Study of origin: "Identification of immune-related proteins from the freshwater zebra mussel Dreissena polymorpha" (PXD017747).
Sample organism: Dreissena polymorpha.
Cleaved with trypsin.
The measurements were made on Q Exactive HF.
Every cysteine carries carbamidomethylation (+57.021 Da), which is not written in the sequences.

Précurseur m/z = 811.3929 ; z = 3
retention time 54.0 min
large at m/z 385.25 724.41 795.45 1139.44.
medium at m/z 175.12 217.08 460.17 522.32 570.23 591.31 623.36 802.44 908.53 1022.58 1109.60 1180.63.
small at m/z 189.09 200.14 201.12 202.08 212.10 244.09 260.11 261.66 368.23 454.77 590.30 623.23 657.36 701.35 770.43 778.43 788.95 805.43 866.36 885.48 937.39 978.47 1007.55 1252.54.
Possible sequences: {"SEQDYKDASDIASNLATTHPIR": "secure, 99%"}
Modified residues: none | Molecular formula: C102H162N30O39 | Precursor error: -1.9 ppm | Share of listed intensity explained: 85% | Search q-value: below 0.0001 | Source protein: 14-3-3 domain-containing protein (DPMN_086258, A0A9D3YH81) | Species: Dreissena polymorpha | Neutral mass: 2431.157 Da
Ion assignments:
175.12 → y1
385.25 → y3
522.32 → y4
261.66 → y4(2+)
623.36 → y5
724.41 → y6
795.45 → y7
908.53 → y8
454.77 → y8(2+)
1022.58 → y9
1109.60 → y10
1180.63 → y11
217.08 → b2
460.17 → b4
623.23 → b5
866.36 → b7
937.39 → b8
1139.44 → b10
570.23 → b10(2+)
1252.54 → b11
368.23 → y3-NH3
778.43 → y7-NH3
189.09 → a2
202.08 → internal SN
244.09 → internal QD